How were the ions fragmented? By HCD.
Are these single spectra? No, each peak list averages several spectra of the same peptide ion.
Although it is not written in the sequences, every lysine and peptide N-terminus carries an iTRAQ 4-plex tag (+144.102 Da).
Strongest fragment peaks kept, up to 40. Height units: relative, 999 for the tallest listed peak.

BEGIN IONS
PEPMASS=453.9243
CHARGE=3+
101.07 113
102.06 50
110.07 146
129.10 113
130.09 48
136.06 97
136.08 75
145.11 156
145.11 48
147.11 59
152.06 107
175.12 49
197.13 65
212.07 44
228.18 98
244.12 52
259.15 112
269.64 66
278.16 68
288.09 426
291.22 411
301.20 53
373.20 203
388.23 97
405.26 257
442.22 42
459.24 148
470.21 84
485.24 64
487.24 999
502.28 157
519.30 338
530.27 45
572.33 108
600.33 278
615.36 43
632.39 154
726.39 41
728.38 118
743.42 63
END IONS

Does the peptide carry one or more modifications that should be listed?
Modifications to report: none.

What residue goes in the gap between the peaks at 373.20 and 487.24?
Subtraction gives 114.04, which matches the residue mass of asparagine (N) (114.04).

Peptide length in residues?
9 amino acid residues.

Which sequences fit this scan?
NNNIQINNK (confidence 99%)

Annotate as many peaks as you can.
Imm-Q 101.07, intact tag 145.11, b1 259.15, y1 291.22, b2 373.20, y2-NH3 388.23, y2 405.26, a3 459.24, b3-NH3 470.21, b3 487.24, y3-NH3 502.28, y3 519.30, a4 572.33, b4 600.33, y4-NH3 615.36, y4 632.39, b5 728.38, y5-NH3 743.42

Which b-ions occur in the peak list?
b1, b2, b3, b4 and b5.